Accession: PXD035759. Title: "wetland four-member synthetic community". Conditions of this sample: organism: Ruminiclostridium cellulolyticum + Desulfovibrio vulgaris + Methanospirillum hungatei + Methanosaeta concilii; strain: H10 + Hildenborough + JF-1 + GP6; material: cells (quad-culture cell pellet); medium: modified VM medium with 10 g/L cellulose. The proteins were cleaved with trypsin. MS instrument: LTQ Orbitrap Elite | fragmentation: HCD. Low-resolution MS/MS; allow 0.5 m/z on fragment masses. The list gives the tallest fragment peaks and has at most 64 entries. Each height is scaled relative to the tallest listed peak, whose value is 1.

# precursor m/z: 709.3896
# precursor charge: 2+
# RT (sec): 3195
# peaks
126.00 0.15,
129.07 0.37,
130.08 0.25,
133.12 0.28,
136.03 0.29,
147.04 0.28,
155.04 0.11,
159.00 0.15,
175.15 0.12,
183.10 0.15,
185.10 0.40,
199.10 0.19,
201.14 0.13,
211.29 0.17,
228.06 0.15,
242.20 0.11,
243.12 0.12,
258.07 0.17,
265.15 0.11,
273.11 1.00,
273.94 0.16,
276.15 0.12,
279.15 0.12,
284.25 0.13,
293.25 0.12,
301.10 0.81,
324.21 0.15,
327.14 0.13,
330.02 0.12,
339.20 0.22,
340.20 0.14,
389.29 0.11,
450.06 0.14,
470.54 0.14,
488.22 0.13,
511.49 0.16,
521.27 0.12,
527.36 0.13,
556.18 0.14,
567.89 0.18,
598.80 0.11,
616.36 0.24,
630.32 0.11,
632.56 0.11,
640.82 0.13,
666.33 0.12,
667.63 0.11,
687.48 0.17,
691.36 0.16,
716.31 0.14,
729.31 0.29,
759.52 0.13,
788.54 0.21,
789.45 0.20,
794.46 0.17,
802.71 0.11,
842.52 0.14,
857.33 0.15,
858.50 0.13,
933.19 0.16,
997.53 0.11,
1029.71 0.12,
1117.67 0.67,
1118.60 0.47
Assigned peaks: 129.07 is y1-H2O, 136.03 is imm(Y), 147.04 is y1, 273.11 is a2, 276.15 is y2, 301.10 is b2, 389.29 is y3, 794.46 is y6, 1117.67 is y9, 1118.60 is y9 13C
Likeliest peptide: HYPLLYEIIEK [99%]
Modified residues: none; Theoretical neutral mass: 1416.7653 Da; Precursor mass error: -0.5 ppm; Matched intensity: 34%; Bond coverage: 5 of 10; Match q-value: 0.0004; From protein: Thioesterase superfamily protein (Ccel_1462, B8I1Z0); Residues: 126-136; Species: Ruminiclostridium cellulolyticum; Neutral mass: 1416.765 Da; Residues the ladder does not order: H1-Y2, P3-L5, Y6-I8